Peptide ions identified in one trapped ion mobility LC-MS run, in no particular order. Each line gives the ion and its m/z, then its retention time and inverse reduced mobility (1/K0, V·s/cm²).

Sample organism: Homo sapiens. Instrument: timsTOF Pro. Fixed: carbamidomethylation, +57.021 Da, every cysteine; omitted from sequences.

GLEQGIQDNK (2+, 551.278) RT 25.4 min; 1/K0 = 0.863
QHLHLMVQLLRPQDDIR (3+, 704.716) RT 56.3 min; 1/K0 = 0.968
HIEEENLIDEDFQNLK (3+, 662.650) RT 65.1 min; 1/K0 = 0.935
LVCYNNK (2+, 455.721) RT 17.1 min; 1/K0 = 0.792
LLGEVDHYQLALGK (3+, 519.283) RT 59.4 min; 1/K0 = 0.816
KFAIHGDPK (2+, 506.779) RT 13.1 min; 1/K0 = 0.860
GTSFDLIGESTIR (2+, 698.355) RT 65.1 min; 1/K0 = 1.007
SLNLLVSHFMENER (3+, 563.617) RT 70.1 min; 1/K0 = 0.841
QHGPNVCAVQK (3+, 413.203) RT 16.5 min; 1/K0 = 0.792
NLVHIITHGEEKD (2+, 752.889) RT 33.4 min; 1/K0 = 1.006
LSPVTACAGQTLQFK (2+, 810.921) RT 56.8 min; 1/K0 = 1.059
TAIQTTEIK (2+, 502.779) RT 28.4 min; 1/K0 = 0.862
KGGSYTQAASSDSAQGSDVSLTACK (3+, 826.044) RT 34.4 min; 1/K0 = 0.967
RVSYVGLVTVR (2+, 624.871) RT 45.3 min; 1/K0 = 0.952
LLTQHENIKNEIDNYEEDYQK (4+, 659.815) RT 50.3 min; 1/K0 = 0.895
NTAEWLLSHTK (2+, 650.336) RT 47.9 min; 1/K0 = 0.975
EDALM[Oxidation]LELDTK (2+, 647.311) RT 57.2 min; 1/K0 = 0.945
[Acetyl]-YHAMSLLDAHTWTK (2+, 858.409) RT 43.6 min; 1/K0 = 1.062
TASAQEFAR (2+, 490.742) RT 21.7 min; 1/K0 = 0.800
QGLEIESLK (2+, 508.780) RT 47.5 min; 1/K0 = 0.855
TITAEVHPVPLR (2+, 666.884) RT 42.8 min; 1/K0 = 1.002
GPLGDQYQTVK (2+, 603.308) RT 34.4 min; 1/K0 = 0.914
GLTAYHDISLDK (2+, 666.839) RT 42.9 min; 1/K0 = 0.985
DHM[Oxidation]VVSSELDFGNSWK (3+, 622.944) RT 60.4 min; 1/K0 = 0.824
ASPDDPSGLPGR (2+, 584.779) RT 30.9 min; 1/K0 = 0.872
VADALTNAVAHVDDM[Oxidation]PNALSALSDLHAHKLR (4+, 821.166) RT 70.8 min; 1/K0 = 1.010
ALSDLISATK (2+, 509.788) RT 53.7 min; 1/K0 = 0.837
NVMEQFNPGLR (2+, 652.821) RT 54.9 min; 1/K0 = 0.933
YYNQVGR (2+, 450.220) RT 17.6 min; 1/K0 = 0.820
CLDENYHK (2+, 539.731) RT 14.2 min; 1/K0 = 0.870
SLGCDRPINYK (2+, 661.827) RT 28.1 min; 1/K0 = 0.955
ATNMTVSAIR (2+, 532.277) RT 34.1 min; 1/K0 = 0.850
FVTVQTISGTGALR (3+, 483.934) RT 58.2 min; 1/K0 = 0.826
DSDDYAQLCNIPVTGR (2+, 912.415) RT 60.3 min; 1/K0 = 1.109
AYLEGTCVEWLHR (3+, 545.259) RT 57.9 min; 1/K0 = 0.829
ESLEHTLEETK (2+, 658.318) RT 34.1 min; 1/K0 = 0.965
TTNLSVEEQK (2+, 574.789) RT 23.9 min; 1/K0 = 0.872
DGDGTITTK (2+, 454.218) RT 12.4 min; 1/K0 = 0.786
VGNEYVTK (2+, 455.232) RT 18.8 min; 1/K0 = 0.781
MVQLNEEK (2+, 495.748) RT 26.3 min; 1/K0 = 0.835
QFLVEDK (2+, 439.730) RT 34.4 min; 1/K0 = 0.807
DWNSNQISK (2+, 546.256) RT 30.0 min; 1/K0 = 0.873
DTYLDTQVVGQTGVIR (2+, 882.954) RT 65.3 min; 1/K0 = 1.117
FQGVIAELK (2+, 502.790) RT 52.7 min; 1/K0 = 0.869
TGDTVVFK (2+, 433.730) RT 30.7 min; 1/K0 = 0.778
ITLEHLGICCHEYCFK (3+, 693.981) RT 56.3 min; 1/K0 = 0.950
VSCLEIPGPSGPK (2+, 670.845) RT 48.8 min; 1/K0 = 0.966
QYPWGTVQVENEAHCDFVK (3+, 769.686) RT 61.7 min; 1/K0 = 1.018
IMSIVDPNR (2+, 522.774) RT 43.5 min; 1/K0 = 0.844
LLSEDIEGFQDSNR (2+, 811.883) RT 56.7 min; 1/K0 = 1.036
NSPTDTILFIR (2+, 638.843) RT 68.6 min; 1/K0 = 0.945
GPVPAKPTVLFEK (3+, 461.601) RT 47.0 min; 1/K0 = 0.824
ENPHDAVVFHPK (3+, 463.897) RT 25.9 min; 1/K0 = 0.773
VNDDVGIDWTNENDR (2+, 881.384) RT 52.8 min; 1/K0 = 1.069
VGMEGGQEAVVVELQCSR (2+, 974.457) RT 59.6 min; 1/K0 = 1.146
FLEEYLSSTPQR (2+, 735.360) RT 58.5 min; 1/K0 = 1.007
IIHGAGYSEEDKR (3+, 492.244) RT 16.7 min; 1/K0 = 0.806